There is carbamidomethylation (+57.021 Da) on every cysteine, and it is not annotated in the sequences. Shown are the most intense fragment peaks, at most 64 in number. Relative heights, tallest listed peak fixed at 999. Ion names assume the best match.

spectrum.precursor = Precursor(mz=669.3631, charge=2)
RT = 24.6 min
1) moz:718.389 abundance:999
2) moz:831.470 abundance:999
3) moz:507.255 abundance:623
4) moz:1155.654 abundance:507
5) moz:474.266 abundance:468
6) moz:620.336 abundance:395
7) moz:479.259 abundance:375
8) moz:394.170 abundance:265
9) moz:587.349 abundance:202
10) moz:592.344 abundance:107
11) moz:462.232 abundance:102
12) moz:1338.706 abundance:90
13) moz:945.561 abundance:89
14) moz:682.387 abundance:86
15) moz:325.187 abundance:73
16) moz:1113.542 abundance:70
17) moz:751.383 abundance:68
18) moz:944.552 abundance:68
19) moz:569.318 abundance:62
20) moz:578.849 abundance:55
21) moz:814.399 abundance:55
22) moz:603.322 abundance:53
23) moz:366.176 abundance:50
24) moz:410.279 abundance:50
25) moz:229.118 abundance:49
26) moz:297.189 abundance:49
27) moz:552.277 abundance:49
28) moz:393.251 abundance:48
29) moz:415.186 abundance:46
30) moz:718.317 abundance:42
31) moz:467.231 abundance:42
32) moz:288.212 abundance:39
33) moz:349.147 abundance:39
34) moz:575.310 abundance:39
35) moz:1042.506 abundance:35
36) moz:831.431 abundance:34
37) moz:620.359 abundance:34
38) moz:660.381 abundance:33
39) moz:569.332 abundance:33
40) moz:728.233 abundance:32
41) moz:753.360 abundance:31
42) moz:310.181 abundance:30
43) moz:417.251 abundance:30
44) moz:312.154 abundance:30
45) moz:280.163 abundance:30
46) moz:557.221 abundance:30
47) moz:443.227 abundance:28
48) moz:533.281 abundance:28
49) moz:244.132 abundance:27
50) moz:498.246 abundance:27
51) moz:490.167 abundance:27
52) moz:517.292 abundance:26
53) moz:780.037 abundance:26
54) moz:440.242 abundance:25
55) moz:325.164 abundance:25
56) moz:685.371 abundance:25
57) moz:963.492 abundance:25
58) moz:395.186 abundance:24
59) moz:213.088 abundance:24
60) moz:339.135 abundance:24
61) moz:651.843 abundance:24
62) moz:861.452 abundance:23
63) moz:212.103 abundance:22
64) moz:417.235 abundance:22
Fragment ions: [(212.10, "internal PN"), (325.19, "internal PNI"), (366.18, "a4"), (394.17, "b4"), (417.25, "y3"), (474.27, "y4"), (479.26, "a5"), (507.26, "b5"), (569.33, "y5-18"), (587.35, "y5"), (592.34, "a6"), (603.32, "b6-17"), (620.34, "b6"), (718.39, "y6"), (751.38, "b7"), (831.47, "y7"), (944.55, "y8"), (1155.65, "y10")]
Match: [Gln->pyro-Glu]-QAPNIIMIGEIR
Match probability: 0.99
Molecular formula: C59H100N16O17S | Monoisotopic mass: 1336.7173 Da | Precursor error: -4.2 ppm | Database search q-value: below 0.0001 | Taxon: Akkermansia muciniphila | Neutral mass: 1336.712 Da

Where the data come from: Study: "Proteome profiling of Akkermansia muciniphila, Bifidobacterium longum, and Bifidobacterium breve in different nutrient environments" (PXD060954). Taxon: Akkermansia muciniphila ATCC BAA-835. Sample conditions: strain: ATCC BAA-835; treatment: monoculture; medium: BHI base medium; material: cell pellet; time: 24 h. The digestion used trypsin. MS used: timsTOF Pro.